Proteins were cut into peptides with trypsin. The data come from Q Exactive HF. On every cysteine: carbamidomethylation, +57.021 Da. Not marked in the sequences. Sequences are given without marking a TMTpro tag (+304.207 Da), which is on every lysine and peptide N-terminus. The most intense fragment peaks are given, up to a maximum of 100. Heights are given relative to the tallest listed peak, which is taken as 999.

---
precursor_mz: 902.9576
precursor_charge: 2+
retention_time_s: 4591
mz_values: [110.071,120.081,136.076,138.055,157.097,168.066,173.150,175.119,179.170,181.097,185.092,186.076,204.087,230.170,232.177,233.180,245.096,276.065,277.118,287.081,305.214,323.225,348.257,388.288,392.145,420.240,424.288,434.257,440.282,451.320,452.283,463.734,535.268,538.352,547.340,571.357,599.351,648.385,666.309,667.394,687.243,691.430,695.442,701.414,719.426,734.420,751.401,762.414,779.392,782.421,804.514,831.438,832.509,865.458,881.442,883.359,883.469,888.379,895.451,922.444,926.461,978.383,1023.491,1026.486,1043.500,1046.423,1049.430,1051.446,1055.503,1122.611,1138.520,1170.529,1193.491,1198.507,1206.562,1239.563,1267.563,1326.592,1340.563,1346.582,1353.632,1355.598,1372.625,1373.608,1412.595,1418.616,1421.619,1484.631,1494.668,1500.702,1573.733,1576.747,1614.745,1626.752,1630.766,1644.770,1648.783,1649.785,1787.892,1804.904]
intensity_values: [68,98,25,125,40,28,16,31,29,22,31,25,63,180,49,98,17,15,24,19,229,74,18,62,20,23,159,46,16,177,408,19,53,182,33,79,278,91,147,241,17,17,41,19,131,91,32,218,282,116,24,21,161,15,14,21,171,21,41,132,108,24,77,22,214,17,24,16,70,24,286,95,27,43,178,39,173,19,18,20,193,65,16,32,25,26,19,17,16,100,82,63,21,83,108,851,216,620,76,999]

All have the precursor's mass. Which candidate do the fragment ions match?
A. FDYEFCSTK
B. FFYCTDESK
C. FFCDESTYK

B: FFYCTDESK.

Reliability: very strong, 99%
Marked peaks: y1 451.320, y2 538.352, y3 667.394, y4 782.421, y5 883.469, y6 1043.500, y7 1206.562, y8 1353.632, b1 452.283, b2 599.351, b3 762.414, b4 922.444, b5 1023.491, b6 1138.520, b7 1267.563, y5-H2O 865.458, a1 424.288, a2 571.357, a3 734.420, a7 1239.563, precursor 1804.904, immonium F 120.081, immonium Y 136.076, intact tag 305.214